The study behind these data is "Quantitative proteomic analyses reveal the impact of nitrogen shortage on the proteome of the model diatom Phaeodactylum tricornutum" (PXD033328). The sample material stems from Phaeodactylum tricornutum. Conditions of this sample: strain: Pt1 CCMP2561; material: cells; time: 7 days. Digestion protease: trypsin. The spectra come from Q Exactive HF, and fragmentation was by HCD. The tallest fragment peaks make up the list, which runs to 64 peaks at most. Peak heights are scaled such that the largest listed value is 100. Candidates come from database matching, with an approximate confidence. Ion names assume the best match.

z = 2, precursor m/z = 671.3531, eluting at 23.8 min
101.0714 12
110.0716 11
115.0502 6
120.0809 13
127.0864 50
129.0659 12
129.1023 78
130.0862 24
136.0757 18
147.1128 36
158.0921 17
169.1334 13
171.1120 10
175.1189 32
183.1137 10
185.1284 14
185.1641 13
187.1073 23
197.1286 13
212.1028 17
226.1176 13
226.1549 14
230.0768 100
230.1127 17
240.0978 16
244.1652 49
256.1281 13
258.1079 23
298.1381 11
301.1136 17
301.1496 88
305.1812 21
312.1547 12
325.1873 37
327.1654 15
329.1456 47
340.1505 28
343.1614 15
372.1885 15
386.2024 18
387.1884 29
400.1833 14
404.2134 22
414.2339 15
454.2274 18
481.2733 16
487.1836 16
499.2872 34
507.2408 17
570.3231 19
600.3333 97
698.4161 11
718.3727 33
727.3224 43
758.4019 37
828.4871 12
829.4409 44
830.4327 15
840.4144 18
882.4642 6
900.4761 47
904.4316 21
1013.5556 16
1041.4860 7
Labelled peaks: {"101.0714": "Imm-Q", "115.0502": "b2", "129.1023": "y1-H2O", "130.0862": "y1-NH3", "147.1128": "y1", "212.1028": "AGT-H2O internal", "230.0768": "b3", "230.1127": "AGT internal", "256.1281": "GTP internal", "301.1496": "a4", "325.1873": "PVQ internal", "327.1654": "AGTP internal", "329.1456": "b4", "386.2024": "y3-H2O", "387.1884": "y3-NH3", "404.2134": "y3", "454.2274": "PVQE internal", "600.3333": "y5", "758.4019": "y7", "829.4409": "y8", "882.4642": "y9-H2O", "900.4761": "y9", "1013.5556": "y10"}
Peptide call: GGDVIAAGTPVQEK (99%)
PTMs: none
Molecular formula: C57H96N16O21
Calculated monoisotopic mass: 1340.6936 Da
Precursor mass error: -1.5 ppm
Explained intensity: 52%
Protein: Uncharacterized protein (PTTT1_LOCUS50149, A0A8J9XCI6)
Position in protein: 69-82
Observed mass: 1340.692 Da
Stretches of unproven order: G8-T9, P10-V11, Q12-E13
Likely interfering peptide: QEVM(ox)IGYSDSAK (2+), giving b2 258.1079, y3 305.1812, y5 507.2408, y7 727.3224, y8 840.4144